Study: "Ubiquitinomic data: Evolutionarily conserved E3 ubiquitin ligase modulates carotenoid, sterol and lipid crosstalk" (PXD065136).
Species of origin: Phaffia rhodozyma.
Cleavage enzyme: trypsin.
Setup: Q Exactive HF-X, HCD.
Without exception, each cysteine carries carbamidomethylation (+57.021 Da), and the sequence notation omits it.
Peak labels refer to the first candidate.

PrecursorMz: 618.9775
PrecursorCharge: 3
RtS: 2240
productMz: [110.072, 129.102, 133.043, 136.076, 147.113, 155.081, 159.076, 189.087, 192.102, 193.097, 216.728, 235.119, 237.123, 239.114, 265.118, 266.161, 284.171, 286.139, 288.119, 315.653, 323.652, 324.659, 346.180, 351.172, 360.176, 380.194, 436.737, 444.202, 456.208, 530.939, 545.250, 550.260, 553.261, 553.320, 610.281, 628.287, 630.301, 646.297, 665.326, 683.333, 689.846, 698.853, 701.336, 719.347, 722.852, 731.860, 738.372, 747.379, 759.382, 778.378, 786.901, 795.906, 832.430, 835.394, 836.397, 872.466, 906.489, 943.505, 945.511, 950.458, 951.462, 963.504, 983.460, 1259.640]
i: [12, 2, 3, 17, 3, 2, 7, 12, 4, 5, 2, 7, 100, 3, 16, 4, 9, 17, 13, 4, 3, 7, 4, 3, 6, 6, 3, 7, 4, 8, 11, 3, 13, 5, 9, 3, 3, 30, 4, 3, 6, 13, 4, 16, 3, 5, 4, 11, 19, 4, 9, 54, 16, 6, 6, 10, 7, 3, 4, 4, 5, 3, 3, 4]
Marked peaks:
mz,ion
147.11,y(1) +K
284.17,y(2) +H
444.20,y(3) +C
545.25,y(4) +T
646.30,y(5) +T
323.65,y(5)++
759.38,y(6) +L
380.19,y(6)++
872.47,y(7) +L
436.74,y(7)++
943.51,y(8) +A
1259.64,y(11) +TNT
698.85,y(12)++ +H
747.38,y(13)++ +P
795.91,y(14)++ +P
530.94,y(14)+++
265.12,b(2) +TY
983.46,b(9)
129.10,y(1)-H2O
266.16,y(2)-H2O
628.29,y(5)-H2O
689.85,y(12)-H2O++
738.37,y(13)-H2O++
786.90,y(14)-H2O++
237.12,a(2)
235.12,internal PH
239.11,internal HT
110.07,imm. H
133.04,imm. C(cam)
136.08,imm. Y
Best candidate: TYPPHTNTALLTTCHK
Posterior probability: 99%
Cleavages seen: 12 of 15
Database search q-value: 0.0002
Neutral mass: 1853.911 Da